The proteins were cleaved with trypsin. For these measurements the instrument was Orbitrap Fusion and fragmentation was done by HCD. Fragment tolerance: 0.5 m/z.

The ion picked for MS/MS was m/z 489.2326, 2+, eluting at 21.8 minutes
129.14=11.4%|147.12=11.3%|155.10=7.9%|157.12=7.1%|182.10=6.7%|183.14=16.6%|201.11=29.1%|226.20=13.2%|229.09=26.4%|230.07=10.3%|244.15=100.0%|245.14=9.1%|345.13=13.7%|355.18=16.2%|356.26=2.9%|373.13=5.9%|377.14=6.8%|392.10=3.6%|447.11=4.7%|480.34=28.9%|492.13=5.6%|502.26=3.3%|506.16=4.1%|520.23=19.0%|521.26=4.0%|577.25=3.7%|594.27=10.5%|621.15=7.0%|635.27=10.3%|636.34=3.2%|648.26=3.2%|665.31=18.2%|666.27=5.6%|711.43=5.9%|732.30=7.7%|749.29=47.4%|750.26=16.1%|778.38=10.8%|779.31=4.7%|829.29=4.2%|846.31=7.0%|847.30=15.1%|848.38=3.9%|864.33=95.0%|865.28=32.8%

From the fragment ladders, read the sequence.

The neutral mass calculated from the precursor m/z 489.2326 and charge 2+ is 976.451 Da.

y series, C-terminal residue first, counted from water plus a proton (19.018):
y1 147.12: +128.10 = K/Q
y2 244.15: +97.03 = P
y3 373.13: +128.98 = E
y4 520.23: +147.10 = F
y5 635.27: +115.04 = D
y6 749.29: +114.02 = N
y7 864.33: +115.04 = D
MH+ - last y ion: 113.13 = L/I

We match the spectrum to IDNDFEPK, calculated mass 976.450 Da. Telling L from I or K from Q takes more than these masses.

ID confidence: 0.99
Peak assignments: 147.12 is y1+ | 244.15 is y2+ | 373.13 is y3+ | 520.23 is y4+ | 635.27 is y5+ | 749.29 is y6+ | 864.33 is y7+ | 229.09 is b2+ | 129.14 is y1-H2O+ | 226.20 is y2-H2O+ | 355.18 is y3-H2O+ | 502.26 is y4-H2O+ | 732.30 is y6-NH3+ | 846.31 is y7-H2O+ | 847.30 is y7-NH3+ | 201.11 is a2+ | 577.25 is a5+ | 480.34 is precursor-H2O++ | 356.26 is y3-H2O+ isotope | 521.26 is y4+ isotope | 636.34 is y5+ isotope | 750.26 is y6+ isotope | 848.38 is y7-NH3+ isotope | 865.28 is y7+ isotope